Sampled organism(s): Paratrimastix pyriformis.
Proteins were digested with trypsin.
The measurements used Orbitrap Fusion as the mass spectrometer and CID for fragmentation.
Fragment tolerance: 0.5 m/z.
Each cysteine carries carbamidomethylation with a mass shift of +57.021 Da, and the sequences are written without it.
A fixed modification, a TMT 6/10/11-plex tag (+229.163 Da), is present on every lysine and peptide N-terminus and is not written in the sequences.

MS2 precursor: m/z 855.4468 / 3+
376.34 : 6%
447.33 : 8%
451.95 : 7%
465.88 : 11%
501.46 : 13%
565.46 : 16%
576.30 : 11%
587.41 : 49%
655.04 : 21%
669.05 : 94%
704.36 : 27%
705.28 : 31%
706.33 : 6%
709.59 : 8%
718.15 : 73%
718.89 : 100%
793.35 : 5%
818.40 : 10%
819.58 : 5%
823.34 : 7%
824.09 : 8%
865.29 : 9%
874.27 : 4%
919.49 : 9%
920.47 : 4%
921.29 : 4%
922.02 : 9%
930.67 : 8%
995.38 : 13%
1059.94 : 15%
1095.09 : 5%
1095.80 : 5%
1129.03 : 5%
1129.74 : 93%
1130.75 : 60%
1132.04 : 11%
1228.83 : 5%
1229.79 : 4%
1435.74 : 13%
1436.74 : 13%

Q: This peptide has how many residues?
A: Residue count: 20.

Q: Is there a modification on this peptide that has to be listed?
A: No modification to report.

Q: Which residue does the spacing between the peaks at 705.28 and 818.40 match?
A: The gap is 113.12, which matches leucine or isoleucine (L/I), residue mass 113.08.

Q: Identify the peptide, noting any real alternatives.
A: AFGCAGHAGDYVPLTLEEAK
Assignment confidence: 0.99

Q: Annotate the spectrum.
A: 669.05 b11++ | 1129.74 y8+ | 718.15 b12++ | 1130.75 y8+ iso1 | 587.41 b10++ | 705.28 y4+ | 565.46 y8++ | 1059.94 b18++ | 995.38 b17++ | 501.46 b8++ | 1435.74 b12+ | 1436.74 b12+ iso1 | 465.88 b7++ | 576.30 y3+ | 818.40 y5+ | 919.49 y6+ | 709.59 b12-H2O++ | 447.33 y2+ | 823.34 b14++ | 376.34 y1+ | 706.33 y4+ iso1 | 1228.83 y9+ | 819.58 y5+ iso1 | 793.35 b6+ | 1095.09 b19++ | 920.47 y6+ iso1 | 1229.79 y9+ iso1 | 874.27 b15++

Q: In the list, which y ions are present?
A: y1, y2, y3, y4, y5, y6, y8 and y9.

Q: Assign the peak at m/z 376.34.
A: m/z 376.34 is y1+: the last residue (K), charge 1+.

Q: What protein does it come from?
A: fructose-bisphosphate aldolase (FBA, A0SNW9), residues 298 to 317.

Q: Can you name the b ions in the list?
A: b6, b7, b8, b10, b11, b12, b14, b15, b17, b18 and b19.